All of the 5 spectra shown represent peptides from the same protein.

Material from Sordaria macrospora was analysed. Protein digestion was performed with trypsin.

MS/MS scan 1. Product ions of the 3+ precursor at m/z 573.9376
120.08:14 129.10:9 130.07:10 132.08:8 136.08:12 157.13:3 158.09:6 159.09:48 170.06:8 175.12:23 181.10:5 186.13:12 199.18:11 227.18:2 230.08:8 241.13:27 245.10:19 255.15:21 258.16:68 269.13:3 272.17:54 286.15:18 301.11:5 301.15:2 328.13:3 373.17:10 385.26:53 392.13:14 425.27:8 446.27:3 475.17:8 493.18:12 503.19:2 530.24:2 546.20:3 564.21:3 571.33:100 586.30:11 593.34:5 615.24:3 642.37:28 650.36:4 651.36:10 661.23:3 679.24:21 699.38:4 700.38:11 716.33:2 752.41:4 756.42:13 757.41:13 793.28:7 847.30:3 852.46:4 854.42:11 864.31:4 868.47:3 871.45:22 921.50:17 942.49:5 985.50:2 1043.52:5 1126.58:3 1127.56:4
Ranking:
1. WVPM[Oxidation]M[Oxidation]TADNAWLPR	high
Peak annotations: 158.09 y1-NH3; 159.09 imm. W; 175.12 y1; 230.08 int(DN); 245.10 int(PM[Oxidation]); 255.15 y2-NH3; 258.16 a2; 272.17 y2; 286.15 b2; 301.11 int(ADN); 385.26 y3; 392.13 int(PM[Oxidation]M[Oxidation]); 493.18 int(PM[Oxidation]M[Oxidation]T); 530.24 b4; 564.21 int(PM[Oxidation]M[Oxidation]TA); 571.33 y4; 642.37 y5; 679.24 int(PM[Oxidation]M[Oxidation]TAD); 756.42 y6; 854.42 y7-NH3; 871.45 y7; 942.49 y8; 1043.52 y9
Apparently also in the isolation window: KGDWVIPATTGFGTLR/3 at m/z 573.65, with 301.15 b3; 446.27 y4; 586.30 b5; 593.34 y5; 650.36 y6; 699.38 b6; 852.46 y8

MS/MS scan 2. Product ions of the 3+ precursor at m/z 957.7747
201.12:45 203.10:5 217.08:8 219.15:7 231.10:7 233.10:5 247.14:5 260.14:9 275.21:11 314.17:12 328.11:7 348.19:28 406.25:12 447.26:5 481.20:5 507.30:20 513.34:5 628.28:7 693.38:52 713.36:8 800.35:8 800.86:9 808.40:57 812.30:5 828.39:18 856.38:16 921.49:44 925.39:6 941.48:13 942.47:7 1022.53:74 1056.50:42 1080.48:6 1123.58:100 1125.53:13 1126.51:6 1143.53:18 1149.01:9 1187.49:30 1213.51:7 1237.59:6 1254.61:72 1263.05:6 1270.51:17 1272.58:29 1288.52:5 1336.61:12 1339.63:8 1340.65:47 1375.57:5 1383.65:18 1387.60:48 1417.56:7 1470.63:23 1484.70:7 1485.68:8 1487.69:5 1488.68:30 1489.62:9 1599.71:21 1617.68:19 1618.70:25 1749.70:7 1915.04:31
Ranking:
1. TVFVEHDLDSEDTEMTTIDWTMKK	high
Peak annotations: 201.12 b2; 203.10 int(TT); 217.08 int(SE); 219.15 int(VF-CO); 231.10 int(TE); 233.10 int(MT); 247.14 int(VF); 260.14 int(MK); 275.21 y2; 348.19 b3; 406.25 y3; 447.26 b4; 481.20 int(VEHD); 507.30 y4; 693.38 y5; 713.36 b6; 800.35 b14-H2O++; 808.40 y6; 828.39 b7; 856.38 y14-NH3++; 921.49 y7; 925.39 b16++; 1022.53 y8; 1056.50 b9; 1123.58 y9; 1143.53 b10; 1237.59 y10-NH3; 1254.61 y10; 1272.58 b11; 1383.65 y11; 1387.60 b12; 1470.63 b13-H2O; 1484.70 y12; 1617.68 b14; 1618.70 b14 M+1

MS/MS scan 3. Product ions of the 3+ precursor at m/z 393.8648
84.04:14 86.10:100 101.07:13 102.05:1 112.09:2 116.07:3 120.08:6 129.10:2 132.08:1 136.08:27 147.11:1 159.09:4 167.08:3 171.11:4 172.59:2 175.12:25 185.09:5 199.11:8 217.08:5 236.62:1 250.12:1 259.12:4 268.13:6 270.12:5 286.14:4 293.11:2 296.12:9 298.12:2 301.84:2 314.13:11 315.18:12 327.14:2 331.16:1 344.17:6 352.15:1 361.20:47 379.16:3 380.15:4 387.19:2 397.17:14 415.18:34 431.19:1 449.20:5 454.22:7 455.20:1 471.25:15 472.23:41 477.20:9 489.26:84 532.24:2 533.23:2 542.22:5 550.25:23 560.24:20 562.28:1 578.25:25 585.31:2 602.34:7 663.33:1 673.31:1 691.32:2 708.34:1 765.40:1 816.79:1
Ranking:
1. TPSEYIQWR	high
Peak annotations: 86.10 imm. L/I; 101.07 imm. Q; 102.05 imm. E; 112.09 imm. R-NH3; 136.08 imm. Y; 159.09 imm. W; 167.08 int(PS-H2O); 171.11 a2; 172.59 y2-NH3++; 175.12 y1; 185.09 int(PS); 199.11 b2; 217.08 int(SE); 236.62 y3-NH3++; 268.13 b3-H2O; 286.14 b3; 293.11 int(EY); 296.12 int(PSE-H2O); 314.13 int(PSE); 344.17 y2-NH3; 361.20 y2; 380.15 int(SEY); 387.19 a4; 397.17 b4-H2O; 415.18 b4; 471.25 y3-H2O; 472.23 y3-NH3; 477.20 int(PSEY); 489.26 y3; 550.25 a5; 560.24 b5-H2O; 578.25 b5; 585.31 y4-NH3; 602.34 y4; 765.40 y5

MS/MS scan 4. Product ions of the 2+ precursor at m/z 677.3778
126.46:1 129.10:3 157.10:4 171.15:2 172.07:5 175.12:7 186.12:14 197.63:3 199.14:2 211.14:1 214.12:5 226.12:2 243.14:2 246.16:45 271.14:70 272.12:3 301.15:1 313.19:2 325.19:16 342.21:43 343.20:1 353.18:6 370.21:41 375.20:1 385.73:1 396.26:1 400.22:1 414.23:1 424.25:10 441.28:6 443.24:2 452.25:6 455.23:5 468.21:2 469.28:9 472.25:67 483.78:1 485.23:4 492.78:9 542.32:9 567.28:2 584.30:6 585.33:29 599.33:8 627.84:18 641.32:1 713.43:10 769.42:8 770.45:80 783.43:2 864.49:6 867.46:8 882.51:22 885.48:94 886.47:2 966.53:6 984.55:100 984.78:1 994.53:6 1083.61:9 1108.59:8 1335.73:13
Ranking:
1. VGNVVDGKIPEAR	high
Peak annotations: 129.10 a2; 157.10 b2; 171.15 int(VV-CO); 172.07 int(GN); 175.12 y1; 186.12 int(GK); 199.14 int(VV); 211.14 int(IP); 214.12 int(NV); 243.14 a3; 246.16 y2; 271.14 b3; 272.12 int(VDG); 301.15 int(DGK); 313.19 int(NVV); 342.21 a4; 353.18 b4-NH3; 370.21 b4; 375.20 y3; 385.73 y7++; 400.22 int(VDGK); 414.23 int(DGKI); 441.28 a5; 443.24 y8++; 452.25 b5-NH3; 455.23 y4-NH3; 469.28 b5; 472.25 y4; 483.78 y9-H2O++; 492.78 y9++; 567.28 b6-NH3; 584.30 b6; 585.33 y5; 599.33 y11++; 627.84 y12++; 641.32 b7; 713.43 y6; 769.42 b8; 770.45 y7; 864.49 b9-H2O; 867.46 y8-H2O; 882.51 b9; 885.48 y8; 966.53 y9-H2O; 984.55 y9; 1083.61 y10; 1108.59 b11

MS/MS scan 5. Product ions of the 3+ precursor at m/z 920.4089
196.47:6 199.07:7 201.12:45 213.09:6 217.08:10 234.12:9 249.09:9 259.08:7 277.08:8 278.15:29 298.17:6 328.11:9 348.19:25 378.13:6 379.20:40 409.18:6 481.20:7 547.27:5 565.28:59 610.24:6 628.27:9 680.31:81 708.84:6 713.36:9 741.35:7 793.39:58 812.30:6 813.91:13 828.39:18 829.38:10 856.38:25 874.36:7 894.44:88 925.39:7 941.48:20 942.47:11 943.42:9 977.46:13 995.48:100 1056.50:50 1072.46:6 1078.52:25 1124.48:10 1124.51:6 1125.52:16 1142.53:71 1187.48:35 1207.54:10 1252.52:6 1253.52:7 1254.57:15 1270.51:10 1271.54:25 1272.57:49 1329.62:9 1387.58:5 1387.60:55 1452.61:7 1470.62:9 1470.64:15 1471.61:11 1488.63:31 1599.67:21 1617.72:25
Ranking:
1. TVFVEHDLDSEDTEM[Oxidation]TTIDWTMK	high
Peak annotations: 199.07 int(SE-H2O); 201.12 b2; 217.08 int(SE); 249.09 int(M[Oxidation]T); 259.08 int(EM[Oxidation]-H2O); 277.08 int(EM[Oxidation]); 278.15 y2; 348.19 b3; 378.13 int(TEM[Oxidation]); 379.20 y3; 481.20 int(VEHD); 547.27 y4-H2O; 565.28 y4; 680.31 y5; 713.36 b6; 793.39 y6; 828.39 b7; 894.44 y7; 941.48 b8; 977.46 y8-H2O; 995.48 y8; 1056.50 b9; 1124.51 y9-H2O; 1125.52 b10-H2O; 1142.53 y9; 1254.57 b11-H2O; 1271.54 y21-NH3++; 1272.57 b11; 1387.60 b12; 1470.62 y12-NH3; 1470.64 b13-H2O; 1471.61 y12-NH3 M+1; 1488.63 b13; 1599.67 b14-H2O; 1617.72 b14

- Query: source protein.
  Elongation factor 3 (SMACR_03040, A0A8S8ZNZ7).

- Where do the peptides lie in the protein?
  VGNVVDGKIPEAR (326-338), TVFVEHDLDSEDTEMTTIDWTMK (499-521), TVFVEHDLDSEDTEMTTIDWTMKK (499-522), TPSEYIQWR (763-771), WVPMMTADNAWLPR (841-854).

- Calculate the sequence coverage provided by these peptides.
  Coverage by residue: 60 of 1056 (6%).